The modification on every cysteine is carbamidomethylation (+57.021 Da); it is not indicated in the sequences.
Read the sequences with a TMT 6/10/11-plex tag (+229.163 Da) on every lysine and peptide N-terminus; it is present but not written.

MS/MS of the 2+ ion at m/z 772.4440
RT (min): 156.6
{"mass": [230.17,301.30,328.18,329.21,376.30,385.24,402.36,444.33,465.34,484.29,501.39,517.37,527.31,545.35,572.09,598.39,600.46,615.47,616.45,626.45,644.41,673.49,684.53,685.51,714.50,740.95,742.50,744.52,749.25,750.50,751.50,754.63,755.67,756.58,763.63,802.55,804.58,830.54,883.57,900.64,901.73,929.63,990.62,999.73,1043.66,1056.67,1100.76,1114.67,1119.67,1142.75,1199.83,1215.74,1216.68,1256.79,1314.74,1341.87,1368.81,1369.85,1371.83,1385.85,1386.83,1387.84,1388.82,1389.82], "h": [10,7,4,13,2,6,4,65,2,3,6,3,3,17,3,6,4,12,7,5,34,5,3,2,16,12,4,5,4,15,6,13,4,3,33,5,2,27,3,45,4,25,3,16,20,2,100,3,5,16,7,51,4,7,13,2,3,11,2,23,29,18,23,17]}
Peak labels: 402.36 y(4), 501.39 y(5), 615.47 y(6), 714.50 y(7), 900.64 y(8), 999.73 y(9), 1100.76 y(10), 1215.74 y(11), 329.21 b(1), 444.33 b(2), 545.35 b(3), 644.41 b(4), 830.54 b(5), 929.63 b(6), 1043.66 b(7), 1142.75 b(8), 1199.83 b(9), 1256.79 b(10), 1369.85 b(11), 385.24 y(4)-NH3, 484.29 y(5)-NH3, 598.39 y(6)-NH3, 883.57 y(8)-NH3, 527.31 b(3)-H2O, 626.45 b(4)-H2O, 301.30 a(1), 517.37 a(3), 802.55 a(5), 1341.87 a(11), 763.63 prec-H2O++, 901.73 y(8) iso1, 1216.68 y(11) iso1
Match: VDTVWVNVGGLR
Probability: 99%
Molecular formula: C67[13C]4H115N18[15N]O19
Mass error: +0.9 ppm
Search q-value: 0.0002
Protein match: tRNA (guanine(6)-N(2))-methyltransferase THUMP3 (THUMPD3, Q9BV44)
Position in protein: 465-476
Taxon: Homo sapiens
Observed mass: 1542.873 Da

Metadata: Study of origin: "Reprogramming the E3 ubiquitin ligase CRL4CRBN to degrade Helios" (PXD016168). Source species: Homo sapiens. The proteins had been digested by trypsin. For these measurements the instrument was Orbitrap Fusion Lumos and fragmentation was done by CID. The fragment scans are low resolution (about ±0.5 m/z).